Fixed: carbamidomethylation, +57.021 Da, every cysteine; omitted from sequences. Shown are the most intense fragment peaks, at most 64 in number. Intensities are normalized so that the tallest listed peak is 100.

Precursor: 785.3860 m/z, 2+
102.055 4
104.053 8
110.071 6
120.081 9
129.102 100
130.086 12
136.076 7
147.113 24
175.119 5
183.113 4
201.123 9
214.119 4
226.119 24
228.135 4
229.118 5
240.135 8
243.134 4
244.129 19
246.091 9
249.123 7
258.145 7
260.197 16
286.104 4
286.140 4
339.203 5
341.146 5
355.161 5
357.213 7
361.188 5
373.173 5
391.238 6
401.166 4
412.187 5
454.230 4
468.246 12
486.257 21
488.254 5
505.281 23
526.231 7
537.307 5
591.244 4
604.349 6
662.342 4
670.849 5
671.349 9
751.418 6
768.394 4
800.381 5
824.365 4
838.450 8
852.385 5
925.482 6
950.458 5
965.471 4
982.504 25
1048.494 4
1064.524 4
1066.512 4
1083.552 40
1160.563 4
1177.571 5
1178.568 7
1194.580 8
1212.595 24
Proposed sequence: LDKETGSSFVNMIK isolated at M+1 - fairly confident
Modifications: none | Elemental formula: C68H113N17O23S | Monoisotopic mass: 1567.7916 Da | Matched intensity: 78% | Backbone bonds with an ion: 12 of 13 | Stretches of unproven order: L1-D2
Marked peaks:
- 102.06: Imm-E
- 104.05: Imm-M
- 120.08: Imm-F
- 129.10: y1-H2O
- 130.09: y1-NH3
- 147.11: y1
- 201.12: a2
- 214.12: internal-VN
- 229.12: b2
- 240.14: internal-KE-H2O
- 244.13: internal-DK
- 246.09: internal-NM
- 258.15: internal-KE
- 260.20: y2
- 339.20: b3-H2O
- 355.16: internal-DKE-H2O
- 357.21: b3
- 361.19: internal-FVN
- 373.17: internal-DKE
- 391.24: y3
- 468.25: b4-H2O
- 486.26: b4
- 488.25: y4-NH3
- 505.28: y4
- 604.35: y5
- 662.34: y12-NH3 2+
- 670.85: y12 2+
- 671.35: y12 2+ isotope
- 751.42: y6
- 800.38: b8-H2O
- 838.45: y7
- 925.48: y8
- 982.50: y9
- 1064.52: b10
- 1083.55: y10
- 1160.56: b11-H2O
- 1178.57: b11
- 1194.58: y11-H2O
- 1212.60: y11

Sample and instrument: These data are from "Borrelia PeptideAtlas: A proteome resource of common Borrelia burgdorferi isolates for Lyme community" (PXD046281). The specimen is from Borreliella burgdorferi. The sample: run type: fraction series; strain: B31-5A4; extract: total proteome, high pH reversed-phase fractionation; fraction: fraction 8.